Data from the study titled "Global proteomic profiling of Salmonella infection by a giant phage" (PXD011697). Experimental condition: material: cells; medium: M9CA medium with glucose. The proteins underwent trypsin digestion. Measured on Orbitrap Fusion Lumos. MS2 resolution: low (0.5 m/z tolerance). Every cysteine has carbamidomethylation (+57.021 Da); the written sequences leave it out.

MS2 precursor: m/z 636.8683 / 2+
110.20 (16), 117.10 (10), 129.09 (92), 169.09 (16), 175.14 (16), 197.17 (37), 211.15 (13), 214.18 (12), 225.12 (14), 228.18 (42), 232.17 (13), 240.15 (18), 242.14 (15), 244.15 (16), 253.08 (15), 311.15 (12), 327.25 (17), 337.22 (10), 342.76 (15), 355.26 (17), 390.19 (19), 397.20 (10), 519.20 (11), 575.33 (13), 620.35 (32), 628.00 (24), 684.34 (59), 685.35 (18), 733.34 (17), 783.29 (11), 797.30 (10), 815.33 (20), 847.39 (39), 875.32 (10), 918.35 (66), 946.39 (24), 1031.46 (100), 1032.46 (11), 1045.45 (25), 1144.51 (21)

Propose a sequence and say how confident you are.
KIIANLTEGASR, very strong

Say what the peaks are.
y10 (1031.46), y9 (918.35), y8 (847.39), y6 (620.35), parent-H2O(2+) (628.00), y11 (1144.51), y4 (390.19), b3 (355.26), a3 (327.25), y7 (733.34), y2-H2O (244.15), y1 (175.14), b2 (242.14), b2-NH3 (225.12), a2 (214.18), y6(2+) (311.15), y10+i (1032.46), y5 (519.20), b3-H2O (337.22)

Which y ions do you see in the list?
y1, y4, y5, y6, y7, y8, y9, y10 and y11.

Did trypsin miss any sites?
After K1; 1 in total.

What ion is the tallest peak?
m/z 1031.46 is assigned as y10, that is, the last 10 residues (IANLTEGASR), charge 1+.

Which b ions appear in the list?
b2 and b3.